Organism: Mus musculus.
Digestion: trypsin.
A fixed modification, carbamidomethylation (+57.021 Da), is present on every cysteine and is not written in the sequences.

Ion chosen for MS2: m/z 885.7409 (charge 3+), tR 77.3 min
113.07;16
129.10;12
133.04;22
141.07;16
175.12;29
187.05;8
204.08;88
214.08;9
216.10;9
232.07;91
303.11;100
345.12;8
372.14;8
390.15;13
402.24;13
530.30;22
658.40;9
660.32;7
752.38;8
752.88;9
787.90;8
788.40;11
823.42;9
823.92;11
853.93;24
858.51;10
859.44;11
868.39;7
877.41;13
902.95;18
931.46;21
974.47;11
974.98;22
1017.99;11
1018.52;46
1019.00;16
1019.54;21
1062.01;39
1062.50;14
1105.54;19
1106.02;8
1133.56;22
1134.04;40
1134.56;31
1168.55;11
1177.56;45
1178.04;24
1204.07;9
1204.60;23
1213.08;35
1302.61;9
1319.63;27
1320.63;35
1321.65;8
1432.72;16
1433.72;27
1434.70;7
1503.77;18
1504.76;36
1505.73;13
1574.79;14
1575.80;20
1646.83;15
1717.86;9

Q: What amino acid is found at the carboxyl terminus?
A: Arginine, written R.

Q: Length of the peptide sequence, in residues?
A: Peptide length = 27 residues.

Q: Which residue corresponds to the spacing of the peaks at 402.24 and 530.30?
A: The distance between the peaks is 128.06, which fits the residue mass of glutamine (Q), 128.06.

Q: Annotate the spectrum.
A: 175.12 is y1+ +R, 402.24 is y3+ +NL, 530.30 is y4+ +Q, 658.40 is y5+ +K, 858.51 is y7+ +SL, 1133.56 is y9+ +DC, 1204.60 is y10+ +A, 1319.63 is y11+ +D, 660.32 is y11++, 1432.72 is y12+ +L, 1503.77 is y13+ +A, 752.38 is y13++, 1574.79 is y14+ +A, 787.90 is y14++, 823.42 is y15++ +A, 974.47 is y19++, 1017.99 is y20++ +S, 232.07 is b2+ +CA, 303.11 is b3+ +A, 390.15 is b4+ +S, 1302.61 is y11-NH3+, 1168.55 is y24-NH3++, 1204.07 is y25-NH3++, 372.14 is b4-H2O+, 133.04 is a1+, 204.08 is a2+, 216.10 is int ASG, 752.88 is y13++ M+1, 788.40 is y14++ M+1, 823.92 is y15++ M+1, 974.98 is y19++ M+1, 1134.56 is y9+ M+1, 1320.63 is y11+ M+1, 1433.72 is y12+ M+1, 1575.80 is y14+ M+1

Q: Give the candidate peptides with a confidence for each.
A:
1. CAASGSSSSGSAAAALDADCSLKQNLR - secure

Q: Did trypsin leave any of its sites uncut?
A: The number of missed sites is 1: after K23.